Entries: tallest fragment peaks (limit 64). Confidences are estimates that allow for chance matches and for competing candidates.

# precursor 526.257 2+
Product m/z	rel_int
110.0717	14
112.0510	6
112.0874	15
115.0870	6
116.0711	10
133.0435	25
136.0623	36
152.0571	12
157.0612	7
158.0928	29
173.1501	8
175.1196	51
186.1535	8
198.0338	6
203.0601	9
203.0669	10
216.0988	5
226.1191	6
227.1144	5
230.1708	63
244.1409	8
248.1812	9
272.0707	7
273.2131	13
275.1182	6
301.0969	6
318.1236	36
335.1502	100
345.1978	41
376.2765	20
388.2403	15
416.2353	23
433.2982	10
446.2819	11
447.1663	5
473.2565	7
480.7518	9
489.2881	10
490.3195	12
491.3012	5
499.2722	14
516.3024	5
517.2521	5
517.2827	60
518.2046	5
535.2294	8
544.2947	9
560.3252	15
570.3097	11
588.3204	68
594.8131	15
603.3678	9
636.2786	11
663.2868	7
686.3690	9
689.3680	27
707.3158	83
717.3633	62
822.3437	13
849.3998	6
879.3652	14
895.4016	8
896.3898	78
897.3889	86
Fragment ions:
* 175.1196 = y1 +R
* 335.1502 = y2 +C[Carbamidomethyl]
* 535.2294 = y4 +AE
* 636.2786 = y5 +T
* 707.3158 = y6 +A
* 345.1978 = b1 +[TMT6plex]-N[Deamidated]
* 416.2353 = b2 +A
* 517.2827 = b3 +T
* 588.3204 = b4 +A
* 717.3633 = b5 +E
* 158.0928 = y1-NH3
* 318.1236 = y2-NH3
* 447.1663 = y3-NH3
* 518.2046 = y4-NH3
* 499.2722 = b3-H2O
* 570.3097 = b4-H2O
* 388.2403 = a2
* 489.2881 = a3
* 560.3252 = a4
* 689.3680 = a5
* 517.2521 = precursor-H2O++
* 112.0874 = imm R-NH3
* 133.0435 = imm C(cam)
* 230.1708 = whole tag
ID: [TMT6plex]-N[Deamidated]ATAEC[Carbamidomethyl]R
P(correct): 99%
PTMs: a TMT 6/10/11-plex tag on the N-terminus, deamidation on N1 and carbamidomethylation on C6
Formula: C38[13C]4H71N12[15N]O16S
Explained intensity: 60%
Source protein: Microfibrillar-associated protein 5 (Mfap5, Q9QZJ6)
Position in protein: 70-76
Observed mass: 1050.499 Da

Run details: The origin of the sample is Mus musculus. Experimental condition: strain: C57BL/6J; material: pancreatic islets.